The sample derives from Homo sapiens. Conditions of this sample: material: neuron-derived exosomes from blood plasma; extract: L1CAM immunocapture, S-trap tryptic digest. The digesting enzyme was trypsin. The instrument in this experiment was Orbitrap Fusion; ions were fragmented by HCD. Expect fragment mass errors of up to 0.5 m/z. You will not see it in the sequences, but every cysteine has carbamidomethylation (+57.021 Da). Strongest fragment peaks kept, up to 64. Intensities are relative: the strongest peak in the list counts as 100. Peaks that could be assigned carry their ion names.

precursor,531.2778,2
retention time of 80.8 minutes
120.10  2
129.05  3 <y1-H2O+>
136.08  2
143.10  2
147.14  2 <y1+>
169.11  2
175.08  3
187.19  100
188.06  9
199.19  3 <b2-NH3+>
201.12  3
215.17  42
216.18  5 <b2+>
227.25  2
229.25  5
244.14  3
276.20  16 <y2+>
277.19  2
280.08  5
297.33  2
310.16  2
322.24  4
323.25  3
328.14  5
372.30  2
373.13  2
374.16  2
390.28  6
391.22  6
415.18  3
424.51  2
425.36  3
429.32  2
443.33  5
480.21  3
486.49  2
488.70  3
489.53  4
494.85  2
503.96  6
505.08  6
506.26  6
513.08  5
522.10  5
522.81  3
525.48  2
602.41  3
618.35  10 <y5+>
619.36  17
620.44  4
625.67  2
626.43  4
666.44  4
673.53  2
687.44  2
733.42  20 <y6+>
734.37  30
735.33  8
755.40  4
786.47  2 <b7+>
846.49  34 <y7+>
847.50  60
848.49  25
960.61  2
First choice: KSLDNEVEK, very strong
Share of listed intensity explained: 18%; Bond coverage: 5 of 8; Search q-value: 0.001; From protein: Nostrin (NOSTRIN, Q8IVI9); Taxon: Homo sapiens; Residues the ladder does not order: K1-S2, N5-V7